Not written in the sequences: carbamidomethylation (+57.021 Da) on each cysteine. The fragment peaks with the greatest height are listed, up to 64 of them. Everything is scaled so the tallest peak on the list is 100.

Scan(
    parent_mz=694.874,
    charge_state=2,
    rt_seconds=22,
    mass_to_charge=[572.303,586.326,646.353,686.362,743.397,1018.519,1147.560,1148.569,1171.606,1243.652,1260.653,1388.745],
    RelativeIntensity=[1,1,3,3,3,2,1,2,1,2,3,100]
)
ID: KIEKEDNQSVAK
Reliability: highly likely, 90%
Intensity explained: 95%
Backbone bonds with an ion: 5 of 11
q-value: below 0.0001
Source protein: Putative acetyltransferase (SAMN05444388_102638, A0A1M5JQE5)
Protein positions: 8-19
Observed mass: 1387.733 Da
Stretches of unproven order: K4-D6, N7-V10, A11-K12
Fragment matches: y6 (646.353), p-NH3 2+ (686.362), b6 (743.397), y9 (1018.519), y10 (1147.560), b10 (1171.606), y11 (1260.653), p (1388.745)

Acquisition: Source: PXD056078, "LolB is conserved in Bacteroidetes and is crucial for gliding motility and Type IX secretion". Sample: Flavobacterium johnsoniae. The proteins were cleaved with trypsin. Mass spectrometer used: timsTOF Pro.